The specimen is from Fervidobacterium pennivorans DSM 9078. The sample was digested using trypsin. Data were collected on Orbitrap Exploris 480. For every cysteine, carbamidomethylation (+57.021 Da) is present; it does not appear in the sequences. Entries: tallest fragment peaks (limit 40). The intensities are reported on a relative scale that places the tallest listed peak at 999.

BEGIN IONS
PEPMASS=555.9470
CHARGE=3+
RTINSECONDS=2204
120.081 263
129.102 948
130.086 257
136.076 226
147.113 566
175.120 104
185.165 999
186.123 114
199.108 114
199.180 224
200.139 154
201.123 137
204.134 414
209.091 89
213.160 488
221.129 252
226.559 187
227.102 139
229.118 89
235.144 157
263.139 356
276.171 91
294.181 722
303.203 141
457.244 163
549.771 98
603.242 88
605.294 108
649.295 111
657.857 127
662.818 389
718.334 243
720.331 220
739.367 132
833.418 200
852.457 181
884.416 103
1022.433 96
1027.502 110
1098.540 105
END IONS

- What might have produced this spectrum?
  IVEPEAGHLACGEVGK (firm, 99%)

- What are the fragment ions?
    129.102 y1-H2O
  130.086 y1-NH3
  147.113 y1
  185.165 a2
  186.123 y2-H2O
  199.108 internal EP-CO
  201.123 internal VE-CO
  204.134 y2
  209.091 internal EP-H2O
  213.160 b2
  227.102 internal EP
  229.118 internal VE
  303.203 y3
  549.771 y11++
  649.295 y6
  662.818 y13++
  718.334 y14-H2O++
  720.331 y7
  833.418 b8
  1027.502 y10
  1098.540 y11